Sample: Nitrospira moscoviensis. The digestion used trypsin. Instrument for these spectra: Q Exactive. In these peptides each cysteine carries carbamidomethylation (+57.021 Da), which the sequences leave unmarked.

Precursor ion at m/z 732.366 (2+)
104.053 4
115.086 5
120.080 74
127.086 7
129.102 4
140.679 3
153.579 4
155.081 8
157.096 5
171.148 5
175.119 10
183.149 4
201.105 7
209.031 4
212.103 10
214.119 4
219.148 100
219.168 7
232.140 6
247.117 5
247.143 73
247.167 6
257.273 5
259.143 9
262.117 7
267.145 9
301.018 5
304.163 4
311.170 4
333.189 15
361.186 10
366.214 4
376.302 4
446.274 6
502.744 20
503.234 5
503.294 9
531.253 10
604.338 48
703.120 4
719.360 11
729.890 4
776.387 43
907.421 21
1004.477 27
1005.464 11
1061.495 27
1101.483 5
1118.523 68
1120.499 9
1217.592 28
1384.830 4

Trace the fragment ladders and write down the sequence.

The precursor at m/z 732.366, charge 2+, has a neutral mass of 1462.717 Da.

Reading from the C-terminal end, the y series starts at water plus a proton (19.018):
y1 175.119: +156.101 = R
y2 232.140: +57.021 = G
y3 333.189: +101.049 = T
y4 446.274: +113.085 = L/I
y5 503.294: +57.020 = G
y6 604.338: +101.044 = T
y7 719.360: +115.022 = D
y8 776.387: +57.027 = G
y9 907.421: +131.034 = M
y10 1004.477: +97.056 = P
y11 1061.495: +57.018 = G
y12 1118.523: +57.028 = G
y13 1217.592: +99.069 = V
Intact peptide (MH+) less the final y ion: 246.13 = a gap consistent with F + V

Putting the steps together: <246.13>VGGPMGDTGLTGR. This is not a full sequence. Mass does not tell L from I, so L stands for either.

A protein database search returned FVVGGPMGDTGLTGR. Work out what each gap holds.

FV accounts for the 246.13 gap (calc. 246.137).
The whole peptide comes to 1462.724 Da, against 1462.717 measured.

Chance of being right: 0.99
Explained peaks:
- 104.053: imm. M
- 120.080: imm. F
- 127.086: GP-CO internal
- 129.102: VG-CO internal
- 155.081: GP internal
- 157.096: VG internal
- 175.119: y1
- 212.103: GGP internal
- 214.119: VGG internal
- 219.148: a2
- 232.140: y2
- 247.143: b2
- 311.170: VGGP internal
- 333.189: y3
- 446.274: y4
- 502.744: y10^2
- 503.294: y5
- 531.253: y11^2
- 604.338: y6
- 719.360: y7
- 776.387: y8
- 907.421: y9
- 1004.477: y10
- 1061.495: y11
- 1101.483: y12-NH3
- 1118.523: y12
- 1217.592: y13